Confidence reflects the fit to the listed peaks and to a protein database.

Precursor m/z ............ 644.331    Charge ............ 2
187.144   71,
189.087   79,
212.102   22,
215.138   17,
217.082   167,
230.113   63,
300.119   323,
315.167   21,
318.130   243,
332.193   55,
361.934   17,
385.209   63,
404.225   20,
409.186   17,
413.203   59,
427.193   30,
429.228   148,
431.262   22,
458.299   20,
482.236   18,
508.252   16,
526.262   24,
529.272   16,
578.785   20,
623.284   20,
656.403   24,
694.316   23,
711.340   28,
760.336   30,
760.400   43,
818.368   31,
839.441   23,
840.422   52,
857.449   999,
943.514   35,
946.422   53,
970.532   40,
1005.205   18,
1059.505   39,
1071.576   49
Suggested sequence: SETIPNNTVNAK, confident
Calculated monoisotopic mass: 1286.6466 Da; From protein: SIT4-associating protein SAP185 (SAP185, P40856); Residues: 913-924; Species: Saccharomyces cerevisiae; Measured neutral mass: 1286.647 Da; Stretches of unproven order: S1-E2, N6-T8, N10-K12
Explained peaks:
187.144   71 "int. TI-28",
189.087   79 "a2",
212.102   22 "int. PN",
215.138   17 "int. TI",
217.082   167 "b2",
230.113   63 "?",
300.119   323 "b3-18",
315.167   21 "y3-17",
318.130   243 "b3",
332.193   55 "y3",
361.934   17 "?",
385.209   63 "?",
404.225   20 "?",
409.186   17 "?",
413.203   59 "b4-18",
427.193   30 "int. PNNT",
429.228   148 "y8^2+",
431.262   22 "y4",
458.299   20 "?",
482.236   18 "?",
508.252   16 "?",
526.262   24 "int. PNNTV",
529.272   16 "?",
578.785   20 "?",
623.284   20 "?",
656.403   24 "?",
694.316   23 "?",
711.340   28 "?",
760.336   30 "?",
760.400   43 "y7",
818.368   31 "?",
839.441   23 "y8-18",
840.422   52 "y8-17",
857.449   999 "y8",
943.514   35 "?",
946.422   53 "?",
970.532   40 "y9",
1005.205   18 "?",
1059.505   39 "?",
1071.576   49 "y10"

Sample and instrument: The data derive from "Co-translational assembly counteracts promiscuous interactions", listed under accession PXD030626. Species: Saccharomyces cerevisiae. Sample details: material: affinity pull-down eluate. Proteins were subjected to digestion with trypsin. Acquisition was done on Orbitrap Fusion Lumos. Fragment peaks have been charge-reduced to 1+ wherever their charge could be determined.